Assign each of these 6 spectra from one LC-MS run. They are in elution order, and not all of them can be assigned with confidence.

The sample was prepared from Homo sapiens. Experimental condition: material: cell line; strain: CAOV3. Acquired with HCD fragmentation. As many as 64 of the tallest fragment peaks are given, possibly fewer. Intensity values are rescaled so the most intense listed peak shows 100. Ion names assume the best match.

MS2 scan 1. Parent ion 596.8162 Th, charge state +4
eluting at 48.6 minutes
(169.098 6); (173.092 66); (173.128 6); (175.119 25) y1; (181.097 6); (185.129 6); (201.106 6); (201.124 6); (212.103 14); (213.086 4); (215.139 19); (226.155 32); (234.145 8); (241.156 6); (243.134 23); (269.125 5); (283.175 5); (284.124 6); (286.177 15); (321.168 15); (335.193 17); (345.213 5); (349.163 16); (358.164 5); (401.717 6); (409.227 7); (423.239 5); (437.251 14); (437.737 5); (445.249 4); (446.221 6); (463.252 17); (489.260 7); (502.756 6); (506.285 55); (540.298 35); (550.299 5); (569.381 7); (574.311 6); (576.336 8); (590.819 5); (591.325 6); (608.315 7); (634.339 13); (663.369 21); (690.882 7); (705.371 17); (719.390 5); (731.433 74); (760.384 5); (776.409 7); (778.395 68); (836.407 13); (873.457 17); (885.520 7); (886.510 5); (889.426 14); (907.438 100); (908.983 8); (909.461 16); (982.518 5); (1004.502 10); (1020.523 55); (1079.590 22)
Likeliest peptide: [Acetyl]-LAGLLKHSAALSC[Carbamidomethyl]LMAPSVSC[Carbamidomethyl]R, probability 0.45; alternatively other, probability 0.55

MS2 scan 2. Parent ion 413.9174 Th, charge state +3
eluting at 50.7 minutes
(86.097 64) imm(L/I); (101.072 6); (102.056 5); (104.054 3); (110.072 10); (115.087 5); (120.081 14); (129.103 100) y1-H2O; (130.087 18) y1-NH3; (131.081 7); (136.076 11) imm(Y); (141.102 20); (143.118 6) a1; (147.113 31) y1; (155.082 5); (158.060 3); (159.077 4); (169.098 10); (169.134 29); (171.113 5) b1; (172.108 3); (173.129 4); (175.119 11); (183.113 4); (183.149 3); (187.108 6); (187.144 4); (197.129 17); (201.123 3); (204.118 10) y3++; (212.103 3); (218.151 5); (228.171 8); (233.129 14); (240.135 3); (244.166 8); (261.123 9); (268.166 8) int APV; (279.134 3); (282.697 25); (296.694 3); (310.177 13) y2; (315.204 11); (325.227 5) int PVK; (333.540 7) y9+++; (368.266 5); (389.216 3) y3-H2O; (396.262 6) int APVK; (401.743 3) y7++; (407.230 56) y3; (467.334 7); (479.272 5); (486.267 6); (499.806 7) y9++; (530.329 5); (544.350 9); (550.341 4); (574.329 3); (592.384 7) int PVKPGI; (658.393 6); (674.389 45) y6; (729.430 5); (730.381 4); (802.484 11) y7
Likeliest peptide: [Acetyl]-KAPVKPGIPYK, probability 0.90
Mods: acetylation on the N-terminus

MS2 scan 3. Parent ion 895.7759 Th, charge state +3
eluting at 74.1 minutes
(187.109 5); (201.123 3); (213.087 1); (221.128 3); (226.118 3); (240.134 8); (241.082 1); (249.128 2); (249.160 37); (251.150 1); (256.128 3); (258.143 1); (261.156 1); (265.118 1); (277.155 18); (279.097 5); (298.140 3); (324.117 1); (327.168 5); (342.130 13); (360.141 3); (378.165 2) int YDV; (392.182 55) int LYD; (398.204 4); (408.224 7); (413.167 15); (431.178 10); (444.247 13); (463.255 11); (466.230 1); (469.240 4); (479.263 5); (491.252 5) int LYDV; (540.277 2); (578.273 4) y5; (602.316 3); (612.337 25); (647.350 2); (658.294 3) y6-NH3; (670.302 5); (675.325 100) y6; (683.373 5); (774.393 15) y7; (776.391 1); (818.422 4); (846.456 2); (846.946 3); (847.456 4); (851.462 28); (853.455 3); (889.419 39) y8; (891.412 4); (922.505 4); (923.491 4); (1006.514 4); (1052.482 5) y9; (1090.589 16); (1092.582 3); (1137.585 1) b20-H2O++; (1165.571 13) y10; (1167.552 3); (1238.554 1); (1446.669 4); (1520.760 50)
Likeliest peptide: QFLLVSSWDTSVRLYDVPANSMR selected as M+1, probability 0.70; alternatively Q[Deamidated]FLLVSSWDTSVRLYDVPANSMR, probability 0.20; alternatively other, probability 0.10
Deamidation and a 13C precursor both add about 1 Da.

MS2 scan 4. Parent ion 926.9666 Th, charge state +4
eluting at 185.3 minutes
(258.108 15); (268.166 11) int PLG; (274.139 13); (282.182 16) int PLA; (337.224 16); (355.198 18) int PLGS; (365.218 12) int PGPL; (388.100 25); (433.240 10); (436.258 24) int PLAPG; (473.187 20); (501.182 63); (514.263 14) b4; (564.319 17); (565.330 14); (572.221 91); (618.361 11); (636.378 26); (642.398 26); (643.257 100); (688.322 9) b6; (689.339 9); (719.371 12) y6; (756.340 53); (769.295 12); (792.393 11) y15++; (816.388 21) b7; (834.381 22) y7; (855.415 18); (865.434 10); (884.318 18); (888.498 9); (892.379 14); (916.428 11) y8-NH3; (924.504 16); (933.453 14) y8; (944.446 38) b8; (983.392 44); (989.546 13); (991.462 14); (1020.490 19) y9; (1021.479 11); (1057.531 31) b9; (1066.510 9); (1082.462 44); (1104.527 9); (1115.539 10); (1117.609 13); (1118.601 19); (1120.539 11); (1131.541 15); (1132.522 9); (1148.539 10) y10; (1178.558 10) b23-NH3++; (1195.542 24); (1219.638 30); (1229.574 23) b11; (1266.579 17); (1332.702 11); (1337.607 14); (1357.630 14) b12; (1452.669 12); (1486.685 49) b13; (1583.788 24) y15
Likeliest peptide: RLEDSSQQLGDQEPLGSPLAPGPLAQSVDSNKEEL, probability 0.90
Mods: none

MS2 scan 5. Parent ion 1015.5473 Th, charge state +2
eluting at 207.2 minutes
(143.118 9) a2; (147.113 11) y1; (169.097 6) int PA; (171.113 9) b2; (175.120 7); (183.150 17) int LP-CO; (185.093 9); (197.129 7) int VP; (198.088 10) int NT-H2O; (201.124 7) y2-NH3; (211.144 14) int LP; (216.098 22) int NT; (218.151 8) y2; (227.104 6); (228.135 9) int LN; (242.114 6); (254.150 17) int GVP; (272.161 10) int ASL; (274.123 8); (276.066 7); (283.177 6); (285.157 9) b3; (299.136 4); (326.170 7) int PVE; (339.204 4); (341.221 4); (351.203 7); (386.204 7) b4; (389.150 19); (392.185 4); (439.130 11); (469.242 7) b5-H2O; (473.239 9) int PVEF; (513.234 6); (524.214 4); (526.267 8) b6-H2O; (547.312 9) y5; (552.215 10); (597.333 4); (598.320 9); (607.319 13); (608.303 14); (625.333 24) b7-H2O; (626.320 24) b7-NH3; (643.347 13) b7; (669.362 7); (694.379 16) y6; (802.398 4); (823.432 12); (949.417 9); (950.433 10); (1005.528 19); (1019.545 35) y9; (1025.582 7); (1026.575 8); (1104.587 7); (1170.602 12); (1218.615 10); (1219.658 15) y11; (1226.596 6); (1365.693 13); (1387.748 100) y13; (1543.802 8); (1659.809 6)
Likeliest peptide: GLNTTGVPASLPVEFTIDAK, probability 0.99
Mods: none

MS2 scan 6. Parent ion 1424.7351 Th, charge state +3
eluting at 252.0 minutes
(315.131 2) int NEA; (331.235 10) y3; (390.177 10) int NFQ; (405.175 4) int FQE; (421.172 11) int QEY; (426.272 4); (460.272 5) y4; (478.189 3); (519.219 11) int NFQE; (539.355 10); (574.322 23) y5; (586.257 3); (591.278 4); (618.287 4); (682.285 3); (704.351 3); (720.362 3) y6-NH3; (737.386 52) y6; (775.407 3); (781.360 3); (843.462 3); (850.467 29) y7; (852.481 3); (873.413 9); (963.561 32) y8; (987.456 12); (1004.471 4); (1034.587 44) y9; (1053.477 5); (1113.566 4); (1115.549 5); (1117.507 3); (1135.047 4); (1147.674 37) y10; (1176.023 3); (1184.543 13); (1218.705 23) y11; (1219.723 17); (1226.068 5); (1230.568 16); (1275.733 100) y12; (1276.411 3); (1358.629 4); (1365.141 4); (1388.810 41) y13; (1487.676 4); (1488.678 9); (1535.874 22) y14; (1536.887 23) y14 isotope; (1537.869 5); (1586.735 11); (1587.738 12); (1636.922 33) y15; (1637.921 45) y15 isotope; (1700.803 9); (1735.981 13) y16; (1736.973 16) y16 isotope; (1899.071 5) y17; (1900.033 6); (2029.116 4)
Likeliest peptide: [Acetyl]-ARLMEDLDRNKDQEVNFQEYVTFLGALALIYNEALK, probability 0.90
Mods: acetylation on the N-terminus